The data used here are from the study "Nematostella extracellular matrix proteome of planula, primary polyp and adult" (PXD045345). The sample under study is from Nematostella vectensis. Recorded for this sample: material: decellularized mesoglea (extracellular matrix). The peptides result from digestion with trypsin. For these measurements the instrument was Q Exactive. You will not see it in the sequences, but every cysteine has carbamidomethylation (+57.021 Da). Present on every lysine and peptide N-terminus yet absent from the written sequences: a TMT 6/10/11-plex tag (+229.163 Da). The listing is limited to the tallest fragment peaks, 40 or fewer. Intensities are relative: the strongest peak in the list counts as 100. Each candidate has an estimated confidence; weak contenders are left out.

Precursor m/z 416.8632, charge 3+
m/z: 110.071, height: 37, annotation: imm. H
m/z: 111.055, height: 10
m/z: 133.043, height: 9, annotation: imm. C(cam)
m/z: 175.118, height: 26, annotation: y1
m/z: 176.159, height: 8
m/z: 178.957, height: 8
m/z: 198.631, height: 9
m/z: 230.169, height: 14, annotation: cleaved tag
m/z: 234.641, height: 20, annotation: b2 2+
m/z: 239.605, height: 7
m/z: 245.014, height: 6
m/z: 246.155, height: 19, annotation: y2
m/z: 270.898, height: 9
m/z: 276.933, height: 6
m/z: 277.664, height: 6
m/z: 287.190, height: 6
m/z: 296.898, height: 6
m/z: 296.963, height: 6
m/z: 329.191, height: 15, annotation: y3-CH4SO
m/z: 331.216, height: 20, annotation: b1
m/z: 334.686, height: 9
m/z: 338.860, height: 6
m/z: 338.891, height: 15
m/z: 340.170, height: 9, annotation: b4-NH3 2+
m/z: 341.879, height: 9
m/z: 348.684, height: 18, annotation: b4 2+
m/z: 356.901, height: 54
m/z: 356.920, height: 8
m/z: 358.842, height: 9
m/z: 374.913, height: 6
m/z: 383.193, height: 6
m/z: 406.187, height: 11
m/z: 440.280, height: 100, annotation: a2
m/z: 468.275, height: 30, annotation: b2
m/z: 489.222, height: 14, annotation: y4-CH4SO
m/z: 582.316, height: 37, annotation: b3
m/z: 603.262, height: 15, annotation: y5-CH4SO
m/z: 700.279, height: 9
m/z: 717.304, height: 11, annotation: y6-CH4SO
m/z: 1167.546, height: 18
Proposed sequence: THNNCM[+15.9949]AR
Certainty: almost certain, 98%
PTMs: oxidation on M6; Theoretical neutral mass: 1247.5702 Da; Intensity explained: 62%; Cleavages seen: 6 of 7; Protein match: Creatine kinase (NEMVEDRAFT_v1g239568, A7RNE1); Residues: 9-16; Order taken from the database: C5-M6